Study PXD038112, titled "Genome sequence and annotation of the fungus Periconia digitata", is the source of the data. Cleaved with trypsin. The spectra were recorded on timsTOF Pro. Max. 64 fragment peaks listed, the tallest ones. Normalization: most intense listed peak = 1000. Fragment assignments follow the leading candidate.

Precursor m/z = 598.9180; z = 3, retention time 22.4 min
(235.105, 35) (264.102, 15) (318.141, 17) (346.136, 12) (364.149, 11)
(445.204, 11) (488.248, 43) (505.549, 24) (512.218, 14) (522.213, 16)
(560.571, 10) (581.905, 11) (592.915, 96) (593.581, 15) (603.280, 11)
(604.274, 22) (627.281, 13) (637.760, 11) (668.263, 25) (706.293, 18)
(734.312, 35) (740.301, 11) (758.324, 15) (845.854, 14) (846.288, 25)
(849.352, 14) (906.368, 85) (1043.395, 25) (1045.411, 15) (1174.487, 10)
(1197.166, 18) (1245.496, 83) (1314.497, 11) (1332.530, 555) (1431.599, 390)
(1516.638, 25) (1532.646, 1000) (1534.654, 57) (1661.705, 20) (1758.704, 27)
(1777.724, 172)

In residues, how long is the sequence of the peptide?
Length: 16 residues.

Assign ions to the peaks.
1532.646 y14, 1332.530 y12, 1431.599 y13, 592.915 parent-H2O+++, 906.368 y8, 1245.496 y11, 488.248 y4, 734.312 y6, 235.105 a2, 1661.705 y15-H2O, 522.213 y9++, 758.324 y14-NH3++, 849.352 y7, 346.136 b3-H2O, 1314.497 y12-H2O, 364.149 b3, 445.204 b8++, 603.280 y5, 1174.487 y10

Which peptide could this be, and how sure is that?
DFTVSAMHGDMDQGQR
ID confidence: almost certain, 99%

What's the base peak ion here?
Peak m/z 1532.646 -> y14: the last 14 residues (TVSAMHGDMDQGQR), charge 1+.